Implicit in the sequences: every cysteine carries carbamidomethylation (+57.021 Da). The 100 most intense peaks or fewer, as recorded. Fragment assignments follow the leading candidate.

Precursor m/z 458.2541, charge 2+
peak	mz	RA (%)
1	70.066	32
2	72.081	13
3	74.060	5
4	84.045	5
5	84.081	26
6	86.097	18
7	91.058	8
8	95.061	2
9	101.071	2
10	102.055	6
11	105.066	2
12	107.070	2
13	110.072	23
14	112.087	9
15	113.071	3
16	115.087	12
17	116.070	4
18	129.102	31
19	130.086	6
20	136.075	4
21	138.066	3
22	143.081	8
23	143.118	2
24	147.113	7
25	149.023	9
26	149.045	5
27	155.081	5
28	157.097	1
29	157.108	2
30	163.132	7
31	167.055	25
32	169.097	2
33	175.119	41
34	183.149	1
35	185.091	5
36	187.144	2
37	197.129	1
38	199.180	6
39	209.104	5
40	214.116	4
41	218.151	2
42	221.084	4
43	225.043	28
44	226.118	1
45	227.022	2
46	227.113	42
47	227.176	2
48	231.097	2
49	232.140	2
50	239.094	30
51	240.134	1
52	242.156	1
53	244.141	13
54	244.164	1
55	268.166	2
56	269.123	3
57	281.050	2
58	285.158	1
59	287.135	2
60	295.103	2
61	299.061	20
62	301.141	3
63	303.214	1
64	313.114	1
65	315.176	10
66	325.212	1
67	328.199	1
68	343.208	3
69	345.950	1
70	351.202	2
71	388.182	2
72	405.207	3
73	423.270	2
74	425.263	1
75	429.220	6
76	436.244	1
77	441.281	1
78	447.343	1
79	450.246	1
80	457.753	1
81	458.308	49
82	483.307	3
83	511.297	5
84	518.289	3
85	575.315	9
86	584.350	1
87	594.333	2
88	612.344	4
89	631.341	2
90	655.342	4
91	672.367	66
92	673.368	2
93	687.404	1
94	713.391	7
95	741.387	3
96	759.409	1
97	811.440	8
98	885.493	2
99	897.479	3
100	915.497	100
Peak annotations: 175.119 [y1 +R], 405.207 [y3 +TE], 518.289 [y4 +L], 575.315 [y5 +G], 672.367 [y6 +P], 244.141 [b2 +SR], 511.297 [b5 +PGL], 612.344 [b6 +T], 741.387 [b7 +E], 157.108 [y1-H2O], 287.135 [y2-NH3], 388.182 [y3-NH3], 655.342 [y6-NH3], 811.440 [y7-NH3], 227.113 [b2-NH3], 594.333 [b6-H2O], 584.350 [a6], 713.391 [a7], 915.497 [parent], 268.166 [internal PGL], 70.066 [Imm-P], 74.060 [Imm-T], 84.045 [Imm-E-H2O], 86.097 [Imm-L/I], 102.055 [Imm-E], 112.087 [Imm-R-NH3], 673.368 [y6 13C]
Rank 1: SRPGLTER
Conf.: high, 99%
Formula: C37H66N14O13
Monoisotopic mass: 914.4934 Da
Mass error: +0.3 ppm
From protein: Lysine--tRNA ligase (A0A3Q0KK01)
Position in protein: 438-445
Taxon: Schistosoma mansoni
Precursor neutral mass: 914.494 Da

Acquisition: Sample: Schistosoma mansoni. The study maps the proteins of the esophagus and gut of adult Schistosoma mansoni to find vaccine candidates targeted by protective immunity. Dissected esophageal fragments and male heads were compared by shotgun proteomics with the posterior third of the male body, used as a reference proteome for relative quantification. Experimental condition: material: male posterior third (back end); time: adult, 45 days after mouse infection; sex: male. The proteins had been digested by trypsin.